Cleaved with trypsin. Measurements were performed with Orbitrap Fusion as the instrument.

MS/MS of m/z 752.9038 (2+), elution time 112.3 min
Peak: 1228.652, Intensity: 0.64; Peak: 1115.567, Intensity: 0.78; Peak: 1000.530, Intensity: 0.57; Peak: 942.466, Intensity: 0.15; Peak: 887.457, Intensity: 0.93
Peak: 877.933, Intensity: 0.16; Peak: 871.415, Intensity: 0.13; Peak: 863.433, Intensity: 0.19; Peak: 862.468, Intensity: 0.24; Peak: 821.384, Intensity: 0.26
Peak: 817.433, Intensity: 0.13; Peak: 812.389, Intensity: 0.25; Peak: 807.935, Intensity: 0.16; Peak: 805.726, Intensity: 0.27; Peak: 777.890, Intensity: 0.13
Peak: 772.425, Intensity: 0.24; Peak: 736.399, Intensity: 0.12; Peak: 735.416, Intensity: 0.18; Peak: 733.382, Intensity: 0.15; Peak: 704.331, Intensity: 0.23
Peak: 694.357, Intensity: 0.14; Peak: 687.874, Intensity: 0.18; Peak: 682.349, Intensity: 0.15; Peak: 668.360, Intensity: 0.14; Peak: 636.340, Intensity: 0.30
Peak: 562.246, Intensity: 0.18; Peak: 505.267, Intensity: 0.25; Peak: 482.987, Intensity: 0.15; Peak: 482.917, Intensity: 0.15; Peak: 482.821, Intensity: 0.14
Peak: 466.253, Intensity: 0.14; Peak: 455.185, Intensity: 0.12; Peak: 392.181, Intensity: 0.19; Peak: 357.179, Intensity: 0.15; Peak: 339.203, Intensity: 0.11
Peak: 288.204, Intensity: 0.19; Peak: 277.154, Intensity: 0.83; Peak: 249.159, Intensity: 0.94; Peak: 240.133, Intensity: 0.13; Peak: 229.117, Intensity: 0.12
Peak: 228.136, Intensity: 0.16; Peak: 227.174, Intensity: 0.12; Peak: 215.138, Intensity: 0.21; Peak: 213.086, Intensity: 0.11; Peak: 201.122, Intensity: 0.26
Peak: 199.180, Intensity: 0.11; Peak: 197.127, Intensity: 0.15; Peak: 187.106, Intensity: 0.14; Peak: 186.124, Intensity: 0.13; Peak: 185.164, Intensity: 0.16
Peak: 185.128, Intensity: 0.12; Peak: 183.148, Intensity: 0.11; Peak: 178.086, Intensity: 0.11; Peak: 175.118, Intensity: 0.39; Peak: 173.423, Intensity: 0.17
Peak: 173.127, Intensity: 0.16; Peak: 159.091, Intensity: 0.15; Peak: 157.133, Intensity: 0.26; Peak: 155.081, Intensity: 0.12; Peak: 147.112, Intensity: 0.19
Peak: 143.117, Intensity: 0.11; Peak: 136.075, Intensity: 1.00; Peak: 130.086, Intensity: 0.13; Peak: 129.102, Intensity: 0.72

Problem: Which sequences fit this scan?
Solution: {"IYLDIDENQIIR": 0.99}

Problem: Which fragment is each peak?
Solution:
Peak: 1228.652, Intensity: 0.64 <y10>; Peak: 1115.567, Intensity: 0.78 <y9>; Peak: 1000.530, Intensity: 0.57 <y8>; Peak: 942.466, Intensity: 0.15 <none>; Peak: 887.457, Intensity: 0.93 <y7>
Peak: 877.933, Intensity: 0.16 <none>; Peak: 871.415, Intensity: 0.13 <none>; Peak: 863.433, Intensity: 0.19 <none>; Peak: 862.468, Intensity: 0.24 <none>; Peak: 821.384, Intensity: 0.26 <none>
Peak: 817.433, Intensity: 0.13 <none>; Peak: 812.389, Intensity: 0.25 <none>; Peak: 807.935, Intensity: 0.16 <none>; Peak: 805.726, Intensity: 0.27 <none>; Peak: 777.890, Intensity: 0.13 <none>
Peak: 772.425, Intensity: 0.24 <y6>; Peak: 736.399, Intensity: 0.12 <none>; Peak: 735.416, Intensity: 0.18 <none>; Peak: 733.382, Intensity: 0.15 <b6>; Peak: 704.331, Intensity: 0.23 <none>
Peak: 694.357, Intensity: 0.14 <none>; Peak: 687.874, Intensity: 0.18 <none>; Peak: 682.349, Intensity: 0.15 <none>; Peak: 668.360, Intensity: 0.14 <none>; Peak: 636.340, Intensity: 0.30 <none>
Peak: 562.246, Intensity: 0.18 <none>; Peak: 505.267, Intensity: 0.25 <b4>; Peak: 482.987, Intensity: 0.15 <none>; Peak: 482.917, Intensity: 0.15 <none>; Peak: 482.821, Intensity: 0.14 <none>
Peak: 466.253, Intensity: 0.14 <none>; Peak: 455.185, Intensity: 0.12 <none>; Peak: 392.181, Intensity: 0.19 <internal YLD>; Peak: 357.179, Intensity: 0.15 <none>; Peak: 339.203, Intensity: 0.11 <none>
Peak: 288.204, Intensity: 0.19 <y2>; Peak: 277.154, Intensity: 0.83 <b2>; Peak: 249.159, Intensity: 0.94 <a2>; Peak: 240.133, Intensity: 0.13 <none>; Peak: 229.117, Intensity: 0.12 <internal LD>
Peak: 228.136, Intensity: 0.16 <none>; Peak: 227.174, Intensity: 0.12 <internal II>; Peak: 215.138, Intensity: 0.21 <none>; Peak: 213.086, Intensity: 0.11 <none>; Peak: 201.122, Intensity: 0.26 <internal LD-CO>
Peak: 199.180, Intensity: 0.11 <internal II-CO>; Peak: 197.127, Intensity: 0.15 <none>; Peak: 187.106, Intensity: 0.14 <none>; Peak: 186.124, Intensity: 0.13 <none>; Peak: 185.164, Intensity: 0.16 <none>
Peak: 185.128, Intensity: 0.12 <none>; Peak: 183.148, Intensity: 0.11 <none>; Peak: 178.086, Intensity: 0.11 <none>; Peak: 175.118, Intensity: 0.39 <y1>; Peak: 173.423, Intensity: 0.17 <none>
Peak: 173.127, Intensity: 0.16 <none>; Peak: 159.091, Intensity: 0.15 <none>; Peak: 157.133, Intensity: 0.26 <none>; Peak: 155.081, Intensity: 0.12 <none>; Peak: 147.112, Intensity: 0.19 <none>
Peak: 143.117, Intensity: 0.11 <none>; Peak: 136.075, Intensity: 1.00 <Imm-Y>; Peak: 130.086, Intensity: 0.13 <none>; Peak: 129.102, Intensity: 0.72 <none>